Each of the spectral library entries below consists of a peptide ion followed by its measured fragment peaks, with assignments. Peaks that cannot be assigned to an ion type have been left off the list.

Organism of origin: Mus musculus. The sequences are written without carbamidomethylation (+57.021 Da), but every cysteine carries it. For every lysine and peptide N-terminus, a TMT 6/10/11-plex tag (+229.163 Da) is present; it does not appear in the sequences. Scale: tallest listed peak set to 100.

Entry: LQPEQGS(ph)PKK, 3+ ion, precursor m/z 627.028
230.171(100) whole tag;
415.798(60) y3 2+;
471.314(58) b2;
594.369(51) precursor-H3PO4 3+;
343.255(46) b1;
376.277(29) y1;
655.897(28) y8-H3PO4 2+;
315.260(18) a1;
951.513(16) b7-H3PO4;
443.319(11) a2;
697.410(10) b4;
830.588(7) y3;
825.469(7) b5;
1310.785(7) y8-H3PO4;
478.820(6) y5-H3PO4 2+;
956.633(6) y5-H3PO4;
355.162(5) int QPE;
882.491(4) b6
How sure: firm